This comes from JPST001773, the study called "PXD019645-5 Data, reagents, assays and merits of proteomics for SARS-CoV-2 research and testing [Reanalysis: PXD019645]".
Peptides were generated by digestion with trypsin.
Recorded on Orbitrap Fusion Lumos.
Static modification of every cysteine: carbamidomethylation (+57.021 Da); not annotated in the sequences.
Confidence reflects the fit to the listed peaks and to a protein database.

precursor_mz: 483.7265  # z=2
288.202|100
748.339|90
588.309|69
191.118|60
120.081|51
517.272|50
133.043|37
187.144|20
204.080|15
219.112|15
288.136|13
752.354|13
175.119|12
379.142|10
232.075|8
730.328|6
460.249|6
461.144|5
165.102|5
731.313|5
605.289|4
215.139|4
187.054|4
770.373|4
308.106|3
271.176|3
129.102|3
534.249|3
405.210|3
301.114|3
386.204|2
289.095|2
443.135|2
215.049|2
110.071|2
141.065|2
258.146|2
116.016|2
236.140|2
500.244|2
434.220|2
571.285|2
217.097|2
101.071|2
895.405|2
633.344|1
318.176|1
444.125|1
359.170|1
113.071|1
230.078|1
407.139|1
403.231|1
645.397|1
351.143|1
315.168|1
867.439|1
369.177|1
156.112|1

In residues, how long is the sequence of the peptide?
Length: 9 residues.

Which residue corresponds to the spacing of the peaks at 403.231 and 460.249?
They sit 57.018 apart, and that matches glycine (G) (residue mass 57.021).

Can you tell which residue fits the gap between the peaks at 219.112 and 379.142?
The distance between the peaks is 160.030, which fits the residue mass of cysteine (C) with carbamidomethylation, 160.031.

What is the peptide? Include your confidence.
1. AFCAGGDIR (0.99)

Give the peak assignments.
120.08 → imm F
133.04 → imm C(cam)
175.12 → y1
191.12 → a2
204.08 → int. CA-CO
219.11 → b2
230.08 → int. GGD
232.08 → int. CA
271.18 → y2-NH3
288.20 → y2
289.10 → int. CAG
301.11 → int. AGGD
308.11 → int. FC
379.14 → b3
386.20 → y3-NH3
403.23 → y3
460.25 → y4
500.24 → y5-NH3
517.27 → y5
571.29 → y6-NH3
588.31 → y6
730.33 → y7-H2O
731.31 → y7-NH3
748.34 → y7
895.41 → y8

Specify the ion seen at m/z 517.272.
Peak at m/z 517.272, assigned y5: the last 5 residues (GGDIR), charge 1+.

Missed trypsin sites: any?
Zero.